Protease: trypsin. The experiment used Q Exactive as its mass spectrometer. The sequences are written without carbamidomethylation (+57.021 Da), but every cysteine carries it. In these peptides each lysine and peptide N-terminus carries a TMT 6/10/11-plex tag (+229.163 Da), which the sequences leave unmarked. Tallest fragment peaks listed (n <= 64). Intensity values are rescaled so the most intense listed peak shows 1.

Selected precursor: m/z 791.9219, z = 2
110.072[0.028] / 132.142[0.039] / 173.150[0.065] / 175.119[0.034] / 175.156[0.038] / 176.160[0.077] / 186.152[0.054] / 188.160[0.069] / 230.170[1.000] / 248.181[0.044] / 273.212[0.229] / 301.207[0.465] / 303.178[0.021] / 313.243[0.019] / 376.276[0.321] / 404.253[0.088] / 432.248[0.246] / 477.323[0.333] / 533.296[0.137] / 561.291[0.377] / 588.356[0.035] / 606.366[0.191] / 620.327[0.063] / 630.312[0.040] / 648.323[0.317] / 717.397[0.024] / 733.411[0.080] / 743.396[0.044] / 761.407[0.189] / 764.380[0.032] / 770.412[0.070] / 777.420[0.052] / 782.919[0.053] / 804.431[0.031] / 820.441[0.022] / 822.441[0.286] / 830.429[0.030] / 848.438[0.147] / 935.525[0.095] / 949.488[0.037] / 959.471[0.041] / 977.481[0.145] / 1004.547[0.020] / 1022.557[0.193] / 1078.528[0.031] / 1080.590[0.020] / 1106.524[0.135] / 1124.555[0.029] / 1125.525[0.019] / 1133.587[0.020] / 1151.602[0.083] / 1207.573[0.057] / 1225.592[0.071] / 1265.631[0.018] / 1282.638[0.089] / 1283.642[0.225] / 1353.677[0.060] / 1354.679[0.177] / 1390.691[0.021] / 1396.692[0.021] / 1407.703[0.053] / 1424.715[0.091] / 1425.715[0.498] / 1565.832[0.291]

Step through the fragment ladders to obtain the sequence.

The precursor ion at m/z 791.9219 carries charge 2+, so its neutral mass is 1581.829 Da.

y series, read from the C-terminus, starting from water plus a proton (19.018):
y1 376.276: +357.258 = K(+229.16)
y2 477.323: +101.047 = T
y3 606.366: +129.043 = E
y5 822.441: +216.075 = a gap that could be D + T, or E + S
y6 935.525: +113.084 = L/I
y7 1022.557: +87.032 = S
y8 1151.602: +129.045 = E
y9 1282.638: +131.036 = M
The gap from the last y ion to the whole peptide (MH+) is 300.20, which corresponds to A with the terminal +229.16

Stepping through the b ions from the N-terminus, beginning from a proton (1.007):
b1 301.207: +300.200 = A with the terminal +229.16
b2 432.248: +131.041 = M
b3 561.291: +129.043 = E
b4 648.323: +87.032 = S
b5 761.407: +113.084 = L/I
b6 848.438: +87.031 = S
b7 977.481: +129.043 = E
b8 1106.524: +129.043 = E
b9 1207.573: +101.049 = T
Between the last b ion and the whole peptide (MH+ - H2O): 357.25 = K(+229.16)

The peptide matched here is AMESLSEETK; its mass is calculated as 1581.833 Da. The ladders do not distinguish L from I.

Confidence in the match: 0.99
Assignments: 376.276 = y1, 477.323 = y2, 606.366 = y3, 822.441 = y5, 935.525 = y6, 1022.557 = y7, 1151.602 = y8, 1282.638 = y9, 301.207 = b1, 432.248 = b2, 561.291 = b3, 648.323 = b4, 761.407 = b5, 848.438 = b6, 977.481 = b7, 1106.524 = b8, 1207.573 = b9, 588.356 = y3-18, 717.397 = y4-18, 804.431 = y5-18, 1004.547 = y7-18, 1133.587 = y8-18, 630.312 = b4-18, 743.396 = b5-18, 830.429 = b6-18, 959.471 = b7-18, 273.212 = a1, 404.253 = a2, 533.296 = a3, 620.327 = a4, 733.411 = a5, 820.441 = a6, 949.488 = a7, 1078.528 = a8, 782.919 = precursor-18(2+), 230.170 = tag ion